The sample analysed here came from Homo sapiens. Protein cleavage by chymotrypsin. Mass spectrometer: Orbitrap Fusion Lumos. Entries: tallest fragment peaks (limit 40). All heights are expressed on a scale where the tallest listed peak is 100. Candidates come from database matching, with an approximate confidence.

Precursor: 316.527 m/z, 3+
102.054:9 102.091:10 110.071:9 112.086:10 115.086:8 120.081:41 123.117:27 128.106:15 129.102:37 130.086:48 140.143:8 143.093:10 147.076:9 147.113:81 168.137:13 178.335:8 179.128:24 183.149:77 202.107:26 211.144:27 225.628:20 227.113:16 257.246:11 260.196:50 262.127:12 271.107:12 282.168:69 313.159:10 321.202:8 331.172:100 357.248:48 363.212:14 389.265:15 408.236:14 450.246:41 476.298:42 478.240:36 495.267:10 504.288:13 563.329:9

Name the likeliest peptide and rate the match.
SSRFIPLK - 99%

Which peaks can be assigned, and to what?
112.086 -> imm R-NH3, 120.081 -> imm F, 129.102 -> y1-H2O, 130.086 -> y1-NH3, 147.076 -> a2, 147.113 -> y1, 179.128 -> y3++, 183.149 -> internal IP-CO, 211.144 -> internal IP, 260.196 -> y2, 313.159 -> b3-H2O, 331.172 -> b3, 357.248 -> y3, 450.246 -> a4, 478.240 -> b4, 504.288 -> internal SRFI

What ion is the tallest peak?
At m/z 331.172 the ion is b3, which denotes the first 3 residues (SSR), charge 1+.

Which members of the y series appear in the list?
y1, y2 and y3.